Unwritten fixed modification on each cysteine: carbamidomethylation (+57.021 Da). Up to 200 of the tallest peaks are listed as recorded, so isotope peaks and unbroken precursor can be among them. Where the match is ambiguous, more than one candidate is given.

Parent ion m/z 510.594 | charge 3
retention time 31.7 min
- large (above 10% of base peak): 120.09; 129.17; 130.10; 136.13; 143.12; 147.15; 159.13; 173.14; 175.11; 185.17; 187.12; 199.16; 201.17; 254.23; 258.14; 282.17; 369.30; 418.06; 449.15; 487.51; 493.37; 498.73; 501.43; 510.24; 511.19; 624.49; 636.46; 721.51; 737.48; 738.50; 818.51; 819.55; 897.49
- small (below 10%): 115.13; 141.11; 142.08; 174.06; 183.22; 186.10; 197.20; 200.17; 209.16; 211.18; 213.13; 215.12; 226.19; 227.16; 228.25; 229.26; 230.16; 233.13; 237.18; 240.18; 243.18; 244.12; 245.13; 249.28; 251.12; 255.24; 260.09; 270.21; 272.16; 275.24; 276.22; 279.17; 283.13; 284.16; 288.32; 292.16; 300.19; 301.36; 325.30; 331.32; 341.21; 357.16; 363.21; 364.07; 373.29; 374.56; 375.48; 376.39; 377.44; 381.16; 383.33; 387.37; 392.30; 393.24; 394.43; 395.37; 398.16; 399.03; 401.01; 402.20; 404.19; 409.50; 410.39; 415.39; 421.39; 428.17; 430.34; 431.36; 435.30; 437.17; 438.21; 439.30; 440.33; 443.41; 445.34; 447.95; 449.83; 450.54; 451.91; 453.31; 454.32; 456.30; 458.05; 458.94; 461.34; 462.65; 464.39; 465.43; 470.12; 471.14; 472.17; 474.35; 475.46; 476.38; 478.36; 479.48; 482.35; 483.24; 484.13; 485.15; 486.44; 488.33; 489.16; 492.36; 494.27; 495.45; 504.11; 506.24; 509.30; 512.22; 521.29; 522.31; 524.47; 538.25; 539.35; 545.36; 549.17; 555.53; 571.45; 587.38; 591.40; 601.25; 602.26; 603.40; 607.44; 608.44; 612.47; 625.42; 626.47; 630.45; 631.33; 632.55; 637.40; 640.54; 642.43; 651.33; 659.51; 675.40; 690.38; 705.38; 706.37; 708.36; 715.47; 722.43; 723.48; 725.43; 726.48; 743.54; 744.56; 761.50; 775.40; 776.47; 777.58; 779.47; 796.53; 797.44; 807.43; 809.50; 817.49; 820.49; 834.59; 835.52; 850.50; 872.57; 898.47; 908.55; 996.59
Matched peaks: y1 (175.11) | y2 (288.32) | y4 (539.35) | y6 (725.43) | y7 (796.53) | y8 (897.49) | y8 2+ (449.15) | y9 (996.59) | y9 2+ (498.73) | b2 (143.12) | b3 (258.14) | imm. Y (136.13) | y6 M+1 (726.48) | y7 M+1 (797.44) | y8 M+1 (898.47)
Peptide: AADYIVTAGEHNLR, probability 99%
Calculated monoisotopic mass: 1528.7634 Da
Bond coverage: 9 of 13
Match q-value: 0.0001
Observed mass: 1528.760 Da

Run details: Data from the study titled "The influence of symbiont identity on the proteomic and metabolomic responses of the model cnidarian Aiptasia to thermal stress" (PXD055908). Sample species: Exaiptasia diaphana. Experimental condition: material: host tissue fraction (symbionts removed). Cleaved with trypsin. The spectra come from Orbitrap Fusion Lumos, and fragmentation was by HCD. Fragment m/z values are accurate only to about 0.5.